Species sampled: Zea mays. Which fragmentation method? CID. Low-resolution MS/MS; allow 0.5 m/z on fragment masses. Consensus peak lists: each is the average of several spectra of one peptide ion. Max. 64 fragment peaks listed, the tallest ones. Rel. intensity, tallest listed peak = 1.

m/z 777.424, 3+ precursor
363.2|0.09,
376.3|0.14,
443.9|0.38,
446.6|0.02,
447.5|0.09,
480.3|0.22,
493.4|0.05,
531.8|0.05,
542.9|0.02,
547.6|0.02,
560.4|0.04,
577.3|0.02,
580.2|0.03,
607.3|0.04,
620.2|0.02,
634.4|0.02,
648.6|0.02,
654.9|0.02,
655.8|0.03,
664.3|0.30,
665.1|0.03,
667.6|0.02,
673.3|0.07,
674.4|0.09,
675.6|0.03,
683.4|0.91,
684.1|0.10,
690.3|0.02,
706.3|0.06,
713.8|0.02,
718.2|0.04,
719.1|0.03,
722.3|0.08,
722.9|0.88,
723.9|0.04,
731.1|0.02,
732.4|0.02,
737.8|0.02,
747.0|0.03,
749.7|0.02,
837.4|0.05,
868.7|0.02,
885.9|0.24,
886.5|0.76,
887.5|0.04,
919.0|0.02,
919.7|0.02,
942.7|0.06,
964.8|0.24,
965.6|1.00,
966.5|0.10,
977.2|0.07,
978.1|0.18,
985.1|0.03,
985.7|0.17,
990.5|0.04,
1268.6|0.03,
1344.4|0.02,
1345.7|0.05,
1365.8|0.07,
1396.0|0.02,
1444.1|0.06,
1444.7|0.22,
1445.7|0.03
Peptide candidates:
1. (+229.16)-C(+57.02)GINYQPPSVVPGGDLAK(+229.16), probability 0.99
Modifications: a TMT 6/10/11-plex tag on the N-terminus, carbamidomethylation on C1 and a TMT 6/10/11-plex tag on K18; Elemental formula: C98[13C]8H170N24[15N]2O30S; Explained intensity: 75%
Identified fragments: y1 376.3, y7^2 443.9, y2 447.5, y8^2 493.4, y9^2 542.9, b10-H2O^2 664.3, b4 674.4, y12^2 683.4, b11^2 722.9, b5 837.4, y7-H2O 868.7, b15^2 or y15^2 885.9, y7 886.5, y7 iso1 887.5, b6 965.6, b6 iso1 966.5, b17^2 978.1, y8 985.7, b10 1345.7, y12 1365.8, b11 1444.7, b11 iso1 1445.7